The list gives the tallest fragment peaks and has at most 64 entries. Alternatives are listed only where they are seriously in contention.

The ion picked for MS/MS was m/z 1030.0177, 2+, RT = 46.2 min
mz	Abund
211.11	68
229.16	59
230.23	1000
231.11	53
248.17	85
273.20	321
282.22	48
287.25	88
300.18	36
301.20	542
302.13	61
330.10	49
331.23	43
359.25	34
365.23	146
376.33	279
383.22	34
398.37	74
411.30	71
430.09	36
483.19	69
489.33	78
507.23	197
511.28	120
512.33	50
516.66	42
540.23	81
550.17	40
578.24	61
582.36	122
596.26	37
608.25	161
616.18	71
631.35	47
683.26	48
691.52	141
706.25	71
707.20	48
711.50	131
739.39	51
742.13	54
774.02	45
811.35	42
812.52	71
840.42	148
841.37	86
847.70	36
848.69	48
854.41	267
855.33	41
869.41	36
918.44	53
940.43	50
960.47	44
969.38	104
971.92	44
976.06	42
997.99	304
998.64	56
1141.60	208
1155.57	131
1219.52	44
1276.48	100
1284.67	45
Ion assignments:
| m/z | ion |
|---|---|
| 376.33 | y1 |
| 507.23 | y2 |
| 608.25 | y3 |
| 918.44 | y5 |
| 1219.52 | y7 |
| 739.39 | y9(2+) |
| 301.20 | b1 |
| 398.37 | b2 |
| 511.28 | b3 |
| 582.36 | b4 |
| 711.50 | b5 |
| 840.42 | b6 |
| 1141.60 | b8 |
| 359.25 | y1-NH3 |
| 489.33 | y2-H2O |
| 273.20 | a1 |
| 483.19 | a3 |
| 812.52 | a6 |
| 512.33 | b3 iso1 |
| 841.37 | b6 iso1 |
First choice: [+229.1629]-APLAEEWDYM[+15.9949]TMK[+229.1629]
P(correct): 0.99
Formula: C87[13C]8H145N17[15N]2O27S2
Share of listed intensity explained: 41%
Cleavages seen: 10 of 12
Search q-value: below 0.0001
Neutral mass: 2058.021 Da
Order not fixed by the main ion series: W7-D8, Y9-M10

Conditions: The sample material stems from Mus musculus. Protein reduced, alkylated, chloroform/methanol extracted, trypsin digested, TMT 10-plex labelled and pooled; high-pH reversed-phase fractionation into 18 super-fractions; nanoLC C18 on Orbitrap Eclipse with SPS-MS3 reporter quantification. Protease used: trypsin. Mass spectrometer: Orbitrap Eclipse. Fragments were measured at unit resolution, so match them within 0.5 m/z.